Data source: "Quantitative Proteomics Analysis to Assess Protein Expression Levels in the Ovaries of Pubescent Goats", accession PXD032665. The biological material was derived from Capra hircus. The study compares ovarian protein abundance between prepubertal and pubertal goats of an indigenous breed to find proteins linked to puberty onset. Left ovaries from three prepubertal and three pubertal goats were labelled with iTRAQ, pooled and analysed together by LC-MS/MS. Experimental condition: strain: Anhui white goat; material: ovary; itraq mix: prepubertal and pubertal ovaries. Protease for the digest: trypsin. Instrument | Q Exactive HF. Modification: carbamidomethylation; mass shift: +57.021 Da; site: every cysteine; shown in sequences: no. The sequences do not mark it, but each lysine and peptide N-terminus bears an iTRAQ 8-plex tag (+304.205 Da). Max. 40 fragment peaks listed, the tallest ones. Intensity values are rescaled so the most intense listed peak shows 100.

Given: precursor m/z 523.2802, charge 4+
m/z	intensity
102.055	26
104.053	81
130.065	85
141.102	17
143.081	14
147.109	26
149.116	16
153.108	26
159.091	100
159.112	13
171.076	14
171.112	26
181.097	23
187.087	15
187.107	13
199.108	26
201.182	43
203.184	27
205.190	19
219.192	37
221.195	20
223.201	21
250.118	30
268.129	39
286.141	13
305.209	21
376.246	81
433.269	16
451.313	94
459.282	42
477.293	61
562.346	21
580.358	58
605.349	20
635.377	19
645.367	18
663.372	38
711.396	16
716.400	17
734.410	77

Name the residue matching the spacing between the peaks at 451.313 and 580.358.
The residue matching the gap of 129.045 is glutamate (E), residue mass 129.043.

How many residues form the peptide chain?
Residue count: 14.

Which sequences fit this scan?
- ATWAPTSVSSSMEK | 99%

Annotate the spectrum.
| m/z | ion |
|---|---|
| 451.313 | y1 |
| 580.358 | y2 |
| 711.396 | y3 |
| 376.246 | b1 |
| 477.293 | b2 |
| 663.372 | b3 |
| 734.410 | b4 |
| 562.346 | y2-H2O |
| 459.282 | b2-H2O |
| 645.367 | b3-H2O |
| 716.400 | b4-H2O |
| 635.377 | a3 |
| 159.112 | int(SV-CO) |
| 171.112 | int(PT-CO) |
| 181.097 | int(PT-H2O) |
| 187.107 | int(SV) |
| 199.108 | int(PT) |
| 102.055 | immonium E |
| 104.053 | immonium M |
| 159.091 | immonium W |
| 305.209 | intact tag |